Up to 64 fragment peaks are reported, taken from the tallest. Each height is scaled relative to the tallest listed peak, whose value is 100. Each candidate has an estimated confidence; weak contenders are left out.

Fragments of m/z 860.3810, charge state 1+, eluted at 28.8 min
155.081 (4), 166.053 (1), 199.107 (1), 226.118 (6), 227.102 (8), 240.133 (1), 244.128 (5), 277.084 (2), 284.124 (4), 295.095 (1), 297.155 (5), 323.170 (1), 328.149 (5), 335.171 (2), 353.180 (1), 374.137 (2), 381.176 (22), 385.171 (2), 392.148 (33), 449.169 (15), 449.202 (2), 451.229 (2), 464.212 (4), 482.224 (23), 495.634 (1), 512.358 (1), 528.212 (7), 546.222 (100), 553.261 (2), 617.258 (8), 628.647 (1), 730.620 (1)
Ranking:
1. AATAPGPEM[+15.9949] - 0.99
Modifications: oxidation on M9
Mass error: -1.0 ppm
Bonds covered: 6 of 8
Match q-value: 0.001
Protein: N-lysine methyltransferase KMT5A (KMT5A, Q9NQR1)
Position in protein: 64-72
Organism: Homo sapiens
Assigned peaks: y1 (166.053), y2 (295.095), y3 (392.148), y4 (449.169), y5 (546.222), y6 (617.258), b3 (244.128), y2-H2O (277.084), y3-CH4SO (328.149), y3-H2O (374.137), y4-CH4SO (385.171), y5-CH4SO (482.224), y5-H2O (528.212), y6-CH4SO (553.261), b4-H2O (297.155), b6-H2O (451.229), int PG (155.081), int PE-CO (199.107), int APG (226.118), int PE (227.102), int GPE (284.124), int APGP (323.170), int PGPE (381.176)

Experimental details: Taxonomy: Homo sapiens. Conditions of this sample: strain: CD4.221 HLA-C*03:03 transfectant; material: B cell line cells; treatment: HIV-1 NL4-3 infection; extract: HLA class I-bound peptides (W6/32 immunoprecipitation). The peptides were not produced by a protease digestion step. Mass spectrometer: Orbitrap Fusion Lumos.